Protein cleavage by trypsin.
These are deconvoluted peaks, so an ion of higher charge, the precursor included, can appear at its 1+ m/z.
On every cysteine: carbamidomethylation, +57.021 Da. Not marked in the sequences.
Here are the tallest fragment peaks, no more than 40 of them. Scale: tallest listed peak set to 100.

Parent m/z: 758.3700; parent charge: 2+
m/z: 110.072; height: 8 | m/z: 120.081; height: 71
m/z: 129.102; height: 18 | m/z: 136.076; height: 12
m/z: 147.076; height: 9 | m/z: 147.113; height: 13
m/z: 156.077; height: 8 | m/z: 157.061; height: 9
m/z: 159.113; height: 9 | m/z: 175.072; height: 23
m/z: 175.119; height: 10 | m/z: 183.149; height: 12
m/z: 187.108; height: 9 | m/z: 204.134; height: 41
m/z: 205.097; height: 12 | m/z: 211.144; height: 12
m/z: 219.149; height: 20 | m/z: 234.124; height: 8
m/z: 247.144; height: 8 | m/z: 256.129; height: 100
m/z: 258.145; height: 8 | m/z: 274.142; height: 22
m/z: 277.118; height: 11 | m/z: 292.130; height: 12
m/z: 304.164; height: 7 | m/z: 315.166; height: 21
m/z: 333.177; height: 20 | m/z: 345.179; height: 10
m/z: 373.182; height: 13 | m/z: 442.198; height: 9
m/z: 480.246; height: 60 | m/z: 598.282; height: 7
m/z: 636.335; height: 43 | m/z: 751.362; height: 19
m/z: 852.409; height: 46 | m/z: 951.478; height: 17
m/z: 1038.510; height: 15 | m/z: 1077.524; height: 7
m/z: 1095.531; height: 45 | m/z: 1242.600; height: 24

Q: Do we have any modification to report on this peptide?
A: Negative.

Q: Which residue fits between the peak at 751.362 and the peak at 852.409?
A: gap=101.047; residue=threonine (T); residue mass=101.048

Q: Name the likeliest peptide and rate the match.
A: SSVFGSVTDGVFEGK (99%)

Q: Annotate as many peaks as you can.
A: y1 at 147.113, y2 at 204.134, y3 at 333.177, y4 at 480.246, y6 at 636.335, y7 at 751.362, y8 at 852.409, y9 at 951.478, y10 at 1038.510, y11 at 1095.531, y12 at 1242.600, b2 at 175.072, b3 at 274.142, y1-H2O at 129.102, y2-NH3 at 187.108, y3-H2O at 315.166, y11-H2O at 1077.524, b2-H2O at 157.061, b3-H2O at 256.129, a2 at 147.076, int. FG at 205.097, int. VF-CO at 219.149, int. VF at 247.144, int. FE at 277.118, int. FGS at 292.130, int. VFG at 304.164, int. GSVT at 345.179, imm. F at 120.081

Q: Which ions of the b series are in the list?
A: b2 and b3.

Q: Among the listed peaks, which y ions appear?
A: y1, y2, y3, y4, y6, y7, y8, y9, y10, y11 and y12.

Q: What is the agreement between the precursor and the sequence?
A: The calculated m/z equals 758.3699; accordingly, the error equals +0.1 ppm.